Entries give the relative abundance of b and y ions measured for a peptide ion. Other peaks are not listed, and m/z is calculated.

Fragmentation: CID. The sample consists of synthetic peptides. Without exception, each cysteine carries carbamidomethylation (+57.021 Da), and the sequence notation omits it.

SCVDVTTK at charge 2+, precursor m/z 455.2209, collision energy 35
147.113 1 y1
224.642 1 y4^2
248.070 32 b2
248.160 32 y2
282.155 1 y5^2
331.690 1 y6^2
347.138 8 b3
349.208 7 y3
411.705 11 y7^2
448.277 6 y4
462.165 1 b4
561.234 3 b5
563.304 37 y5
662.281 100 b6
662.372 100 y6
763.329 1 b7
822.403 1 y7

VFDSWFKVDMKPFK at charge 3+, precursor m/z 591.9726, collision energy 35
196.121 1 y3^2
247.144 5 b2
260.168 1 y4^2
294.181 1 y2
325.688 7 y5^2
362.171 2 b3
383.202 1 y6^2
391.234 3 y3
432.736 1 y7^2
449.203 1 b4
496.784 1 y8^2
505.261 1 b8^2
519.329 1 y4
562.774 1 b9^2
570.318 5 y9^2
628.294 1 b10^2
635.282 1 b5
650.369 4 y5
663.357 4 y10^2
692.342 1 b11^2
706.873 15 y11^2
740.868 1 b12^2
764.387 100 y12^2
765.396 22 y6
782.351 1 b6
814.403 1 b13^2
837.921 37 y13^2
864.465 2 y7
910.446 1 b7
992.560 1 y8
1009.514 1 b8
1124.541 3 b9
1139.628 1 y9
1255.582 1 b10
1383.677 1 b11

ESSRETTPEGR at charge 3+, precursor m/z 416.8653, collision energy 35
175.119 4 y1
181.095 1 y3^2
217.082 6 b2
229.622 50 y4^2
230.611 1 b4^2
232.140 4 y2
280.145 8 y5^2
304.114 5 b3
345.656 3 b6^2
395.190 7 y7^2
396.180 25 b7^2
458.236 100 y4
460.215 7 b4
509.228 2 b9^2
516.757 2 y9^2
559.283 11 y5
560.273 13 y10^2
589.258 1 b5
660.331 1 y6
690.305 1 b6
789.374 1 y7
791.353 2 b7

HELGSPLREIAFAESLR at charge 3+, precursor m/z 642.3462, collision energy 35
188.121 1 y3^2
219.111 1 b4^2
267.109 10 b2
288.161 1 y5^2
288.203 1 y2
311.153 1 b6^2
375.235 4 y3
380.193 2 b3
397.214 1 y7^2
437.214 1 b4
445.746 2 b8^2
453.756 1 y8^2
504.278 1 y4
510.267 3 b9^2
518.277 1 y9^2
524.246 1 b5
566.809 5 b10^2
575.315 3 y5
596.328 1 y10^2
602.328 5 b11^2
621.299 2 b6
675.862 1 b12^2
701.396 4 y12^2
711.380 2 b13^2
722.383 3 y6
734.383 2 b7
744.912 6 y13^2
773.423 30 y14^2
775.902 2 b14^2
793.420 4 y7
829.965 100 y15^2
875.960 4 b16^2
890.484 1 b8
894.486 52 y16^2
906.504 1 y8
1019.527 1 b9
1035.547 1 y9
1132.611 1 b10
1203.648 1 b11
1304.732 1 y11
1350.716 1 b12

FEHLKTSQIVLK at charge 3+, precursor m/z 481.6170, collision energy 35
147.113 4 y1
180.136 1 y3^2
260.197 6 y2
277.118 17 b2
328.182 3 b5^2
344.224 2 y6^2
359.265 5 y3
378.706 5 b6^2
394.747 3 y7^2
414.177 12 b3
422.222 2 b7^2
458.795 7 y8^2
472.349 36 y4
486.251 1 b8^2
515.337 14 y9^2
527.261 9 b4
542.793 13 b9^2
583.866 100 y10^2
592.327 16 b10^2
600.408 6 y5
648.388 11 y11^2
648.869 24 b11^2
655.356 8 b5
687.440 7 y6
756.404 1 b6
788.488 8 y7
843.436 1 b7
916.583 5 y8
971.495 1 b8
1029.667 1 y9
1084.579 1 b9
1166.726 1 y10
1183.647 1 b10

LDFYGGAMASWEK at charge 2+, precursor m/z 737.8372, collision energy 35
229.118 3 b2
276.155 5 y2
376.176 31 y6^2
376.187 31 b3
462.235 16 y3
539.250 13 b4
549.267 45 y4
550.247 17 y10^2
596.271 10 b5
620.304 32 y5
623.782 60 y11^2
653.293 9 b6
681.295 10 y12^2
724.330 17 b7
751.344 33 y6
822.381 13 y7
855.371 15 b8
879.403 39 y8
926.408 24 b9
936.424 100 y9
1013.440 23 b10
1099.488 84 y10
1199.519 4 b11
1246.556 12 y11
1328.562 12 b12
1361.583 2 y12

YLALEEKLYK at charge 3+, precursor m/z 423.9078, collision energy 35
147.113 1 y1
212.134 1 y3^2
277.155 18 b2
310.176 1 y2
340.703 7 y5^2
348.192 1 b3
405.224 5 y6^2
461.766 4 y7^2
480.774 1 b8^2
497.284 100 y8^2
551.355 1 y4
553.826 28 y9^2
562.305 1 b9^2
590.318 1 b5
680.398 1 y5
719.361 1 b6
809.440 2 y6
847.456 1 b7
922.524 1 y7
960.540 1 b8
1123.603 1 b9

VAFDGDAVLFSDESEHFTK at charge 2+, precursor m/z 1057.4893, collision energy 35
318.181 1 b3
395.229 5 y3
433.208 2 b4
490.230 1 b5
532.288 10 y4
540.236 1 y9^2
605.257 9 b6
613.770 1 y10^2
661.330 2 y5
670.312 3 y11^2
676.294 12 b7
719.846 1 y12^2
748.362 12 y6
755.365 3 y13^2
775.362 20 b8
841.389 41 y15^2
860.378 3 b16^2
877.405 20 y7
888.446 18 b9
898.902 27 y16^2
972.437 16 y17^2
984.437 1 b18^2
992.432 20 y8
1007.955 4 y18^2
1035.515 16 b10
1079.464 65 y9
1122.547 1 b11
1226.532 79 y10
1237.573 7 b12
1339.616 100 y11
1366.616 2 b13
1438.685 28 y12
1453.648 1 b14
1509.722 19 y13
1582.691 3 b15
1624.749 3 y14
1681.770 7 y15
1719.750 7 b16
1796.797 2 y16
1866.818 6 b17
1967.866 3 b18